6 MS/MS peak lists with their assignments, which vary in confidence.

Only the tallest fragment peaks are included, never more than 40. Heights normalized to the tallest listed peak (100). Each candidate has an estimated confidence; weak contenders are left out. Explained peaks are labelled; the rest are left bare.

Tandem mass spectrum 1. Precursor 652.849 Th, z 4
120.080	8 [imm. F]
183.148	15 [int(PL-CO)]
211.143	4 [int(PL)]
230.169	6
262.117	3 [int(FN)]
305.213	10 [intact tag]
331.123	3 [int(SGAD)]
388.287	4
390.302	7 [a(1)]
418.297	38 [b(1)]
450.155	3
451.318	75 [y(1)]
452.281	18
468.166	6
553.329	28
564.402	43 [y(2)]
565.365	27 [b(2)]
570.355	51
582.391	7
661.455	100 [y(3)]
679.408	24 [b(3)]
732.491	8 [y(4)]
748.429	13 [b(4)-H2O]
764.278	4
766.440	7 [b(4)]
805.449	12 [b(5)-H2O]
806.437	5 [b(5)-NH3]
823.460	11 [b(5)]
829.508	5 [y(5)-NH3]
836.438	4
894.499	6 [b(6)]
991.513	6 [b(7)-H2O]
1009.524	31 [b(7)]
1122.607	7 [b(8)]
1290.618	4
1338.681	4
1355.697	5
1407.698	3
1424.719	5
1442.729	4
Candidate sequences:
1. (+304.21)-IFNSGADLSGITEENAPLK(+304.21) with an aluminium ion in place of three protons (+23.958 Da) (unlocalised) - strong
Taxon: Mus musculus; Measured neutral mass: 2607.367 Da

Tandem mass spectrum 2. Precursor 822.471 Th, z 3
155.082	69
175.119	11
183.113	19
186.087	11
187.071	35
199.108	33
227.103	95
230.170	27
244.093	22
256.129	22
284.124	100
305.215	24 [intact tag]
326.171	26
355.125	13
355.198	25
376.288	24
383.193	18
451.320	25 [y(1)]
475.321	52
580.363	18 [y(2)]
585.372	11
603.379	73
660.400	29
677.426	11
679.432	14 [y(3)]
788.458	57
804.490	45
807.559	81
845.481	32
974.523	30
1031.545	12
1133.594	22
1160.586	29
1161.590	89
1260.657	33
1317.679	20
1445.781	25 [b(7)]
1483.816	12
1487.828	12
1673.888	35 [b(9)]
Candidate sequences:
1. (+304.21)-K(+304.21)AYTEEDLDLVEK(+304.21) - strong
Chemical formula: C92[13C]21H184N18[15N]6O35; Calculated monoisotopic mass: 2464.3883 Da; Matched intensity: 10%; Taxon: Mus musculus; Measured neutral mass: 2464.391 Da

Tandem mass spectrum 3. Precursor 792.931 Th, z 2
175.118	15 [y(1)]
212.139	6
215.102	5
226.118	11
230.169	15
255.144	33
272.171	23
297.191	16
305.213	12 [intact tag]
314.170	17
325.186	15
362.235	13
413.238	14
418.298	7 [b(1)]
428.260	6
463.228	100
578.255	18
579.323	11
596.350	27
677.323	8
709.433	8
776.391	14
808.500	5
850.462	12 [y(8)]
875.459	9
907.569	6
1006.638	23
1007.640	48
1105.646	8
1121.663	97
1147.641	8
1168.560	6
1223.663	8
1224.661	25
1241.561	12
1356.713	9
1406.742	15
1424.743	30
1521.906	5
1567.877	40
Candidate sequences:
1. (+304.21)-LW(+15.99)DLTTGTTTR - weak
Measured neutral mass: 1583.847 Da

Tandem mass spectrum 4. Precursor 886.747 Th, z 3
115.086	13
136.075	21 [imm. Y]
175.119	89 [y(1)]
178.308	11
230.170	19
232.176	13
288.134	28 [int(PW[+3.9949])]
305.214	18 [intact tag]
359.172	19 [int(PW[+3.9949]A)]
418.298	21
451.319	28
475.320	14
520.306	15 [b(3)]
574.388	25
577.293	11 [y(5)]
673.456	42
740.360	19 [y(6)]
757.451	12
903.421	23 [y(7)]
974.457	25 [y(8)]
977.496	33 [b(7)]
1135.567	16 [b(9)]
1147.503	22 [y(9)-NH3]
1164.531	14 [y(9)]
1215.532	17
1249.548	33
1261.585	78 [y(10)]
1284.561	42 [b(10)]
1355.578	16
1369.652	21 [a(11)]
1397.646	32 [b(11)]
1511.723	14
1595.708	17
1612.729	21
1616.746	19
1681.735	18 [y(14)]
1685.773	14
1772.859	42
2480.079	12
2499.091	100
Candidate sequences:
1. [+304.2071]-SGAGREDSAC[+45.9877]IPW[+3.9949]AYYSTVDR - weak
Measured neutral mass: 2657.219 Da

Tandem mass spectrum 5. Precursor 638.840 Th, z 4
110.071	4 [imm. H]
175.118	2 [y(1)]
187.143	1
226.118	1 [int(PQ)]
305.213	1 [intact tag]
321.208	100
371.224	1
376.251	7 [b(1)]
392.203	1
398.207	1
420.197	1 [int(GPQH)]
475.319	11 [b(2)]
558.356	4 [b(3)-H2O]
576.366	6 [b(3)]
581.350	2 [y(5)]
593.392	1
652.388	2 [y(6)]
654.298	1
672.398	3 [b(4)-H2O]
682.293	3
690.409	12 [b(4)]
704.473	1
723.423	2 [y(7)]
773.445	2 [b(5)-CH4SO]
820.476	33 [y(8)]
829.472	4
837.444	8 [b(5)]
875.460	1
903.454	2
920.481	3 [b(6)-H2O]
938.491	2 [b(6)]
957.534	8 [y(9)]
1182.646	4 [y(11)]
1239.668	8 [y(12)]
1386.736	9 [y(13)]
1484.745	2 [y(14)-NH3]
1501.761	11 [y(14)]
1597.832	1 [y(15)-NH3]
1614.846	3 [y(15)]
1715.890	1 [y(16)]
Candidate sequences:
1. (+304.21)-AVTNM(+15.99)TLN(+0.98)FGPQHPAAHGVLR - very strong
Chemical formula: C106[13C]7H179N31[15N]2O32S; Calculated monoisotopic mass: 2551.3290 Da; Matched intensity: 56%; Taxon: Mus musculus; Measured neutral mass: 2551.331 Da

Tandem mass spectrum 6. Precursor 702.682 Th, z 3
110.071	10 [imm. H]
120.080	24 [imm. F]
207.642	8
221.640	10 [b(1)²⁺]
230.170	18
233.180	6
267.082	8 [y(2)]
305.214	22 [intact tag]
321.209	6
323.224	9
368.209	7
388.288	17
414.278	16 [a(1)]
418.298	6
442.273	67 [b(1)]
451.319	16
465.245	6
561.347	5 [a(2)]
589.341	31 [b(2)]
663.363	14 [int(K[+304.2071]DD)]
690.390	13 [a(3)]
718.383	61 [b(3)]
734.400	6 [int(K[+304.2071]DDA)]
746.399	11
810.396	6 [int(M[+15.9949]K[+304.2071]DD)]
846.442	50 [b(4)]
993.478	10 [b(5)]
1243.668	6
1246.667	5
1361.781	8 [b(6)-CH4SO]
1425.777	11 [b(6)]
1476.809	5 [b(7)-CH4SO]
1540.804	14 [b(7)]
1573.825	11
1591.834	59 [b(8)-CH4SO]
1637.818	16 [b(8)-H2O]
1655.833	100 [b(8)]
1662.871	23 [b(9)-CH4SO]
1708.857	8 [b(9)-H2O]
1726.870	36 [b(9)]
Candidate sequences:
1. [+304.2071]-HFEQM[+15.9949]K[+304.2071]DDAIVC[+45.9877] - strong
Measured neutral mass: 2105.024 Da

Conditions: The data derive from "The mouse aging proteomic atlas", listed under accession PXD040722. Biological source: Mus musculus. Proteolytic enzyme: trypsin. These spectra were measured on Orbitrap Fusion Lumos.